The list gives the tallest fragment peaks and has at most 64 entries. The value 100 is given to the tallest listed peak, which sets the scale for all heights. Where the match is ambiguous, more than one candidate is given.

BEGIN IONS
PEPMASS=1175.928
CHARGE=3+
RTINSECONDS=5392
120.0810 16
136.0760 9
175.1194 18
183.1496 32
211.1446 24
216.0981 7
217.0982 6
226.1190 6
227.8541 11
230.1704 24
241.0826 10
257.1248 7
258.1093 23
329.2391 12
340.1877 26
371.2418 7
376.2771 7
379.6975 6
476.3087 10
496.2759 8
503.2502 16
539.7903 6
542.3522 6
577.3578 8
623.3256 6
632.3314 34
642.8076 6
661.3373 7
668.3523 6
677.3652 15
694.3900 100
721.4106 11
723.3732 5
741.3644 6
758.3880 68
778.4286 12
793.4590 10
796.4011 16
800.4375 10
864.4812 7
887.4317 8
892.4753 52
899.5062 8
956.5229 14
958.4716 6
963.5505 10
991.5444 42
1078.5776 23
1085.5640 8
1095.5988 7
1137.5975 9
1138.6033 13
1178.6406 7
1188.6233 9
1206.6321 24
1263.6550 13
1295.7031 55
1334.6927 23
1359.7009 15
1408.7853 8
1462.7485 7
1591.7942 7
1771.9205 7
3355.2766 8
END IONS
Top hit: [TMT6plex]-VFTGSGNVSQGAQEVFSELPIEYVPPEM[Oxidation]LR (high) or [TMT6plex]-VFTGSGNVSQGAQEVFSELPIEYVPP[Oxidation]EMLR (very low)
Too few site-determining ions to place the modification firmly.
Modified residues: a TMT 6/10/11-plex tag on the N-terminus and oxidation on M28; Molecular formula: C155[13C]4H246N37[15N]O50S; Monoisotopic mass: 3524.7700 Da; Cleavages seen: 17 of 29; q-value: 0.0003; Measured neutral mass: 3524.762 Da
Marked peaks, assuming the first: y6-CH4SO at 694.3900; y6 at 758.3880; y11-CH4SO at 1295.7031; b7 at 892.4753; b8 at 991.5444; internal ELP at 340.1877; b10 at 1206.6321; cleaved tag at 230.1704; b12 at 1334.6927; b9 at 1078.5776; y1 at 175.1194; internal PIEY at 503.2502; imm(F) at 120.0810; y11 at 1359.7009; y8-CH4SO at 956.5229; b11 at 1263.6550; b6 at 778.4286; b1 at 329.2391; b5 at 721.4106; y7-CH4SO at 793.4590; a8 at 963.5505; b2 at 476.3087; b10-H2O at 1188.6233; imm(Y) at 136.0760; b3 at 577.3578; y9-CH4SO at 1085.5640; y12-CH4SO at 1408.7853; b13 at 1462.7485; internal QGA at 257.1248; b14 at 1591.7942; y15-CH4SO at 1771.9205; y3-CH4SO at 371.2418; y5 at 661.3373; a7 at 864.4812; a10 at 1178.6406; y6-NH3 at 741.3644; y6 2+ at 379.6975

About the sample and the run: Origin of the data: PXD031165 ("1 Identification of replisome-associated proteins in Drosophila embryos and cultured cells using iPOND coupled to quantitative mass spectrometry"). Sample source (organism): Drosophila melanogaster. Conditions of this sample: extract: iPOND streptavidin pull-down of EdU-labelled nascent chromatin; multiplexed conditions: EdU pulse and thymidine chase replicates. Digestion of the proteins employed trypsin. Precursors were fragmented using HCD.